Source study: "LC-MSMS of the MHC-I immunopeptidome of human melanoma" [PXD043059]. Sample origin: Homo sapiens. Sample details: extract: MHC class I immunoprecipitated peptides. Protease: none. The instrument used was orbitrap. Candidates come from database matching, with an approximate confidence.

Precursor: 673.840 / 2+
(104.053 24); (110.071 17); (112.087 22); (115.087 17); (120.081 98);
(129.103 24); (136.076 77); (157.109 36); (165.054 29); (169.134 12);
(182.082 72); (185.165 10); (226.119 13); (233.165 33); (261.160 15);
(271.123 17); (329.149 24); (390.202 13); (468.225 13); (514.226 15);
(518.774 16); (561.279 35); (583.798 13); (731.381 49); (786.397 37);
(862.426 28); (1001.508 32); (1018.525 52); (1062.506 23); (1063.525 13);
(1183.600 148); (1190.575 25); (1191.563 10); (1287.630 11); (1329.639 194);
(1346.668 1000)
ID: RQFEGLMRFY - 0.99
Modified residues: none | Monoisotopic mass: 1345.6601 Da | Explained intensity: 71% | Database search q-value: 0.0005 | Taxon: Homo sapiens | Observed mass: 1345.665 Da | Order taken from the database: F3-E4, G5-L6
Fragment ions:
mz,ion
104.053,M immonium
112.087,R-NH3 immonium
120.081,F immonium
136.076,Y immonium
182.082,y_1
329.149,y_2
468.225,y_3-NH3
561.279,b_4
731.381,b_6
786.397,y_6
862.426,b_7
1001.508,b_8-NH3
1018.525,b_8
1062.506,y_8
1190.575,y_9
1346.668,precursor